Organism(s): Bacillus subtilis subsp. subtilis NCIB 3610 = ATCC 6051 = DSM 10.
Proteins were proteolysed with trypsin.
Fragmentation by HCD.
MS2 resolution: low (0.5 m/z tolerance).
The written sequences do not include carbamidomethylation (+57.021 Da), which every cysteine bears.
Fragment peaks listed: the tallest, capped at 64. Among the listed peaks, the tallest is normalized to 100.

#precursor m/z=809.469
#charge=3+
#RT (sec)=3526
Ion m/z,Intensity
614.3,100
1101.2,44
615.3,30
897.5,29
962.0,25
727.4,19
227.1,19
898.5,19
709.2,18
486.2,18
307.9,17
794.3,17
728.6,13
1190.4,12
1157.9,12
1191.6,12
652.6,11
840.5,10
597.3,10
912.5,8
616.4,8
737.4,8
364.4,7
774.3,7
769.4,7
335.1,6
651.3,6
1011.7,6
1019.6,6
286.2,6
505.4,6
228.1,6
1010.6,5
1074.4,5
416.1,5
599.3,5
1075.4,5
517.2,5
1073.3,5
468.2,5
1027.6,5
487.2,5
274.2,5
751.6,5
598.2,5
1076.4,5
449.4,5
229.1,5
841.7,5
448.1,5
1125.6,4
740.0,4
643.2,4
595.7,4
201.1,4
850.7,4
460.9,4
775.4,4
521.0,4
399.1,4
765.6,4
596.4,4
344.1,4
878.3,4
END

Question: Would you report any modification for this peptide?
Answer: None to report.

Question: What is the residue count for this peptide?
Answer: It contains 21 residues.

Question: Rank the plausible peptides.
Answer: IIYDLRPMALDDLGLIPTLRK
Confidence: 0.99

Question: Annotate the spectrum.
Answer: y4 at 517.2 | y5 at 614.3 | y5++ at 307.9 | y6 at 727.4 | y7 at 840.5 | y8 at 897.5 | y9 at 1010.6 | y10 at 1125.6 | y17++ at 962.0 | b2 at 227.1 | b6 at 774.3 | b11++ at 651.3 | b12++ at 709.2 | b14++ at 794.3 | y5-H2O at 596.4 | y5-NH3 at 597.3 | y5-NH3 isotope at 598.2 | y5 isotope at 615.3 | b6 isotope at 775.4 | y8 isotope at 898.5